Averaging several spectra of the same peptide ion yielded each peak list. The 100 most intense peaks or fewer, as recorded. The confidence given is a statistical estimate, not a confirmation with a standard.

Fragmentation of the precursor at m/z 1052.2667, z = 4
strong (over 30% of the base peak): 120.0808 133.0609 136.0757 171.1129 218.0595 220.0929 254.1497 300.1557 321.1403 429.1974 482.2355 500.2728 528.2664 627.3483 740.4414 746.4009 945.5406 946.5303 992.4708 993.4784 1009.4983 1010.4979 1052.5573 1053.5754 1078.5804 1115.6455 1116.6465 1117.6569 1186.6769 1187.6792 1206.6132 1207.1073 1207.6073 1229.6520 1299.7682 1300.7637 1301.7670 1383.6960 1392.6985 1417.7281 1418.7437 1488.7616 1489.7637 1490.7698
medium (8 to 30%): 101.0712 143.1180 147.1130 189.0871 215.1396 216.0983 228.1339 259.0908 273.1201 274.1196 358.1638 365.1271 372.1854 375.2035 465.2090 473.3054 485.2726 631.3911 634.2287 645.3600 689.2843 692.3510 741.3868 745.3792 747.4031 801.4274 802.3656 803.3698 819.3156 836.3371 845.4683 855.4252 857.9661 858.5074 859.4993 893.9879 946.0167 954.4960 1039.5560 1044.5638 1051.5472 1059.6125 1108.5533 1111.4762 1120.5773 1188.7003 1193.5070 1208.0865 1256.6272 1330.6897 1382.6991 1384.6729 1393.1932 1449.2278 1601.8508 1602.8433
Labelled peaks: 147.1130 = y1 +K, 746.4009 = y6, 845.4683 = y7 +V, 1044.5638 = y9 +AQ, 1229.6520 = y11 +GQ, 1330.6897 = y12 +T, 1417.7281 = y13 +S, 1488.7616 = y14 +A, 1601.8508 = y15 +I, 801.4274 = y15^2, 857.9661 = y16^2 +L, 1120.5773 = y20^2, 1206.6132 = y22^2 +GD, 1392.6985 = y26^2, 1449.2278 = y27^2 +I, 1383.6960 = y38^3, 218.0595 = b2 +GC[Carbamidomethyl], 365.1271 = b3 +F, 836.3371 = b8, 1111.4762 = b10 +FQ, 485.2726 = y4-H2O, 634.2287 = b6-NH3, 819.3156 = b8-NH3, 1193.5070 = b11-NH3, 375.2035 = int FQV, 101.0712 = immonium Q, 120.0808 = immonium F, 136.0757 = immonium Y, 747.4031 = y6+i, 1207.1073 = y22^2+i, 1207.6073 = y22^2+2i, 1393.1932 = y26^2+i, 1418.7437 = y13+i, 1489.7637 = y14+i, 1490.7698 = y14+2i, 1602.8433 = y15+i
Likeliest peptide: GC[Carbamidomethyl]FTNAGQFQVVIGTN[Deamidated]VGDYYQALIASTGQAQVDKEQVK, 0.99
Elemental formula: C184H285N49O62S
Monoisotopic mass: 4205.0375 Da
Share of listed intensity explained: 33%
Backbone bonds with an ion: 19 of 38
Protein: PTS system trehalose-specific EIIBC component (treB, P36672)
Taxon: Escherichia coli

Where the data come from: Source species: Escherichia coli. Fragmentation by HCD.